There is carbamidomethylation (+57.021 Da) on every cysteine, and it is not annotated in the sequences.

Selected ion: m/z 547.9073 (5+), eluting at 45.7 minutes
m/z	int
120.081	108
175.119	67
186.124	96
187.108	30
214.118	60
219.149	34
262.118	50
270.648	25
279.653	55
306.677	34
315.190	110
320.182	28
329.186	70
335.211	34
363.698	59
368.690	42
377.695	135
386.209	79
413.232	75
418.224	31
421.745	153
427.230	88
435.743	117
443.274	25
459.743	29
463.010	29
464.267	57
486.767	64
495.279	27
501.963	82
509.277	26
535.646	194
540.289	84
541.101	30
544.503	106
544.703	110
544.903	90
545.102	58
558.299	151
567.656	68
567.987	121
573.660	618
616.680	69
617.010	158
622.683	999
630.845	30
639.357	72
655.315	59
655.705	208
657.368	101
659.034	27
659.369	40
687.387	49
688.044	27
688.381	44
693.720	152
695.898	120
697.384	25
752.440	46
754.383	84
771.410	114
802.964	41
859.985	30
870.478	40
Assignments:
* 175.119 = y1 +R
* 335.211 = y5++
* 639.357 = y10++
* 695.898 = y11++ +L
* 464.267 = y11+++
* 752.440 = y12++ +I
* 501.963 = y12+++
* 802.964 = y13++ +T
* 535.646 = y13+++
* 859.985 = y14++ +N
* 573.660 = y14+++
* 622.683 = y15+++ +F
* 655.705 = y16+++ +V
* 693.720 = y17+++ +N
* 443.274 = b4
* 558.299 = b5 +D
* 279.653 = b5++
* 657.368 = b6 +V
* 329.186 = b6++
* 771.410 = b7 +N
* 386.209 = b7++
* 870.478 = b8 +V
* 435.743 = b8++
* 509.277 = b9++ +F
* 630.845 = y10-NH3++
* 687.387 = y11-NH3++
* 540.289 = b5-H2O
* 270.648 = b5-H2O++
* 320.182 = b6-H2O++
* 754.383 = b7-NH3
* 377.695 = b7-NH3++
* 427.230 = b8-NH3++
* 544.503 = p-NH3^5
* 186.124 = int. KG
* 214.118 = int. VN
* 262.118 = int. FN
* 120.081 = F immonium
* 544.703 = p-NH3^5 isotope
* 544.903 = p-NH3^5 2nd isotope
* 545.102 = p-NH3^5 3rd isotope
Shortlist:
  RKGTDVNVFNTILTTRSYPQLRR (prob. 0.99)
Monoisotopic mass: 2734.4991 Da | Precursor error: +0.4 ppm | Explained intensity: 77% | Cleavages seen: 12 of 22 | Source protein: Annexin A1 (ANXA1, P04083) | Measured neutral mass: 2734.500 Da

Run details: The biological material was derived from Homo sapiens. The enzyme used for digestion was trypsin. MS2 fragmentation method: HCD.